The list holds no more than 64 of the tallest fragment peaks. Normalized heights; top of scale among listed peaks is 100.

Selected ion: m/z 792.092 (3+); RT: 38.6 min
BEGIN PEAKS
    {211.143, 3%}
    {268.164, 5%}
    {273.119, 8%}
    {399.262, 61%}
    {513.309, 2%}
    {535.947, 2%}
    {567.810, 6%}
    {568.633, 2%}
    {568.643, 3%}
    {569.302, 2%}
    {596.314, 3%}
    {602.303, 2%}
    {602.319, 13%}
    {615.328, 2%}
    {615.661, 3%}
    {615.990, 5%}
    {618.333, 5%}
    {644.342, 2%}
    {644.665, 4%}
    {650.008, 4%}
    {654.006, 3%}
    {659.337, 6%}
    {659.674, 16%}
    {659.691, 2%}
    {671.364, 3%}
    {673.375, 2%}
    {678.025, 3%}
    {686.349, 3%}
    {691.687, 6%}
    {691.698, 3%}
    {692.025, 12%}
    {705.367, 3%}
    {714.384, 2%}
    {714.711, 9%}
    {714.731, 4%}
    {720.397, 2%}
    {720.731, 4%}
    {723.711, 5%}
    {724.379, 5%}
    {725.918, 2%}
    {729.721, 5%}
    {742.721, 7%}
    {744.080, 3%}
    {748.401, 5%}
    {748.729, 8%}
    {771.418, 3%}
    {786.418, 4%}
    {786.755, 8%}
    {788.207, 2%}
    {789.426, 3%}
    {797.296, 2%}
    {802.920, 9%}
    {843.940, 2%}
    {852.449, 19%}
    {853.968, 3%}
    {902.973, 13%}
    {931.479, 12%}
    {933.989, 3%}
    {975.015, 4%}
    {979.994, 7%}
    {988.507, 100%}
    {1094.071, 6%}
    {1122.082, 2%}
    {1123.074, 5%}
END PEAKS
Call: NFRSISKAMVENGGLVTGNPLGI (prob. 0.90)
Mods: none | Calculated mass: 2373.2475 Da | Intensity explained: 58% | Backbone bonds with an ion: 9 of 22 | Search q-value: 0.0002 | From protein: Very long-chain specific acyl-CoA dehydrogenase, mitochondrial (Acadvl, P50544) | Protein's organism: Mus musculus | Precursor neutral mass: 2373.254 Da
Fragment annotation:
BEGIN PEAKS
    {211.143, 3%} int PL
    {268.164, 5%} int PLG
    {273.119, 8%} int TGN
    {399.262, 61%} y4+
    {513.309, 2%} y5+
    {535.947, 2%} none
    {567.810, 6%} b10++
    {568.633, 2%} none
    {568.643, 3%} none
    {569.302, 2%} none
    {596.314, 3%} none
    {602.303, 2%} none
    {602.319, 13%} none
    {615.328, 2%} none
    {615.661, 3%} none
    {615.990, 5%} none
    {618.333, 5%} b5+
    {644.342, 2%} none
    {644.665, 4%} none
    {650.008, 4%} none
    {654.006, 3%} none
    {659.337, 6%} none
    {659.674, 16%} none
    {659.691, 2%} none
    {671.364, 3%} y7+
    {673.375, 2%} none
    {678.025, 3%} none
    {686.349, 3%} none
    {691.687, 6%} none
    {691.698, 3%} none
    {692.025, 12%} none
    {705.367, 3%} b6+
    {714.384, 2%} none
    {714.711, 9%} none
    {714.731, 4%} none
    {720.397, 2%} none
    {720.731, 4%} none
    {723.711, 5%} none
    {724.379, 5%} none
    {725.918, 2%} none
    {729.721, 5%} none
    {742.721, 7%} none
    {744.080, 3%} none
    {748.401, 5%} none
    {748.729, 8%} none
    {771.418, 3%} none
    {786.418, 4%} parent-NH3+++
    {786.755, 8%} parent-NH3+++ iso1
    {788.207, 2%} none
    {789.426, 3%} none
    {797.296, 2%} none
    {802.920, 9%} b15++
    {843.940, 2%} b16-NH3++
    {852.449, 19%} b16++
    {853.968, 3%} none
    {902.973, 13%} b17++
    {931.479, 12%} b18++
    {933.989, 3%} none
    {975.015, 4%} none
    {979.994, 7%} b19-NH3++
    {988.507, 100%} b19++
    {1094.071, 6%} none
    {1122.082, 2%} b22++
    {1123.074, 5%} none
END PEAKS

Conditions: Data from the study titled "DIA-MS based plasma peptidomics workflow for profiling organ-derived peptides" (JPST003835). The sample was taken from Mus musculus. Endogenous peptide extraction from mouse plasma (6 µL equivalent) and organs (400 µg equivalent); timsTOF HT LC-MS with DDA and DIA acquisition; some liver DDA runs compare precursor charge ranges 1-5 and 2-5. The sample: material: pancreas; extract: endogenous peptide extract. No digest: the peptides were measured without adding a protease. Instrument for these spectra: timsTOF HT.